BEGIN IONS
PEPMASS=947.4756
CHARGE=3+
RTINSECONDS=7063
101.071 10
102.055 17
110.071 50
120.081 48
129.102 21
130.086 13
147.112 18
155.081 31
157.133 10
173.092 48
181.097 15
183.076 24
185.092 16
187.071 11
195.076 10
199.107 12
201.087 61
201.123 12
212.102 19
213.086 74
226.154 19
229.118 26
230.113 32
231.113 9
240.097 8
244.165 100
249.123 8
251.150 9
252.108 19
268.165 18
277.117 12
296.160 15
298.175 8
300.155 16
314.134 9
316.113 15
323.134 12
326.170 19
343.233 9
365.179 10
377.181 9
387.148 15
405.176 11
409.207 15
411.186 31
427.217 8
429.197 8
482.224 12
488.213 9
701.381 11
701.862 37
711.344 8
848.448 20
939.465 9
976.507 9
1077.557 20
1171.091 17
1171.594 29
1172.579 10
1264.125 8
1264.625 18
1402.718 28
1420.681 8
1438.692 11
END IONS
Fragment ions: 101.07 = imm Q, 102.06 = a1, 110.07 = imm H, 120.08 = imm F, 129.10 = y1-H2O, 130.09 = y1-NH3, 147.11 = y1, 173.09 = a2, 181.10 = internal PT-H2O, 183.08 = b2-H2O, 185.09 = internal PD-CO, 187.07 = internal DA, 199.11 = internal PT, 201.09 = b2, 201.12 = internal TV, 212.10 = internal TQ-H2O, 213.09 = internal PD, 226.15 = y2-H2O, 229.12 = internal ID, 230.11 = internal TQ, 231.11 = internal FT-H2O, 244.17 = y2, 249.12 = internal FT, 251.15 = internal LH, 252.11 = internal HN, 277.12 = internal FE, 296.16 = b3-H2O, 298.18 = internal TVP, 300.16 = internal AID, 314.13 = internal TPD, 326.17 = internal PDI, 343.23 = y3, 377.18 = internal QFT, 405.18 = internal QFE, 411.19 = b4-H2O, 427.22 = internal TPDI, 429.20 = b4, 482.22 = b5-H2O, 701.38 = y6, 701.86 = y12++, 848.45 = y7, 976.51 = y8, 1077.56 = y9, 1171.09 = y20++, 1171.59 = y20++ M+1, 1264.13 = y22++, 1264.63 = y22++ M+1, 1402.72 = y12, 1420.68 = b13-H2O, 1438.69 = b13
Likeliest peptide: EAIDAPTLHNQFTPDITQFEQTVPK
Reliability: 99%
Elemental formula: C127H194N32O42; Theoretical neutral mass: 2839.4028 Da; Matched intensity: 86%; Precursor neutral mass: 2839.405 Da; Residues whose order the peaks leave open: E1-A2, P6-T13, P14-I16, E20-T22

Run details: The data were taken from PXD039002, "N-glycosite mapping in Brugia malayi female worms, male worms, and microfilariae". Species: Brugia malayi. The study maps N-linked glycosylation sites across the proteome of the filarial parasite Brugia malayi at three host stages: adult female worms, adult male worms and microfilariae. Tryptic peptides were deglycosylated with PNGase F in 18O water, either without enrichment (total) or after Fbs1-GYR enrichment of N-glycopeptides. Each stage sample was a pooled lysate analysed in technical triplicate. Recorded for this sample: material: microfilariae; time: microfilariae; treatment: PNGase F deglycosylation in 18O water; extract: total tryptic peptides (no enrichment). The protease used was trypsin. Peptides were fragmented with HCD and the spectra were recorded on Q Exactive.